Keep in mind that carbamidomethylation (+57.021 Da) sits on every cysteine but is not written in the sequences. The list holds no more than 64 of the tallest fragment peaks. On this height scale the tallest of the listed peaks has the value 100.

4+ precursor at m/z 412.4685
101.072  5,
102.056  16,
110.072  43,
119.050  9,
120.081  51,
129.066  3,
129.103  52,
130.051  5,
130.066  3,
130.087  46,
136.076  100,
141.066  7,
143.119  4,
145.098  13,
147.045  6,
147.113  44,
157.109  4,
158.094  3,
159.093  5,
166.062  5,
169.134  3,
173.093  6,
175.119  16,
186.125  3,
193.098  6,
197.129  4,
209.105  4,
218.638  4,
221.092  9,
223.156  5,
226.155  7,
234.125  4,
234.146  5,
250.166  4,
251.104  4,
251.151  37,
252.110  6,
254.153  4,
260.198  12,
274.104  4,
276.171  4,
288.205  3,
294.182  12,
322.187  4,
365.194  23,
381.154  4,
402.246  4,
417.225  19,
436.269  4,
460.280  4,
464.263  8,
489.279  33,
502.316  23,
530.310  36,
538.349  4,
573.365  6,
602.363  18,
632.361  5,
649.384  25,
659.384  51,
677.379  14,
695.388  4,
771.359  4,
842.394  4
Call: LHNVETGDAHLAELK
Confidence: secure, 99%
Formula: C71H115N21O24
Share of listed intensity explained: 35%
Bond coverage: 7 of 14
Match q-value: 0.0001
Protein: 6-phosphogluconate dehydrogenase 2 (NCU11370, A7UX45)
Location: 265-279
Organism: Neurospora crassa
Ions assigned:
- y1-18, 129.103
- y1-17, 130.087
- y1, 147.113
- Imm-H, 110.072
- b2, 251.151
- b3, 365.194
- Imm-E, 102.056
- y2, 260.198
- b4, 464.263
- y5, 573.365
- a2, 223.156
- internal TGD, 274.104
- a4, 436.269
- y4, 460.280
- internal AHL, 322.187
- internal GDAH, 381.154

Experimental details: Derived from Neurospora crassa. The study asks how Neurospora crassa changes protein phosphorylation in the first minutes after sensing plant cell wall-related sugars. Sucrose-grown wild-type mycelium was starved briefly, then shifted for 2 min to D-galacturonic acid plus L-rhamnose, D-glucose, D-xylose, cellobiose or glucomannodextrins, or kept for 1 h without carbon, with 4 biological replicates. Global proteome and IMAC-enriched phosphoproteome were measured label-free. Recorded for this sample: strain: FGSC 2489; genotype: wild type; medium: Vogel's salts, pre-grown on 2% sucrose; treatment: D-xylose; dose: 2 mM; time: 2 minute. The protein sample was treated with trypsin for digestion. What were the spectra measured on? Q Exactive.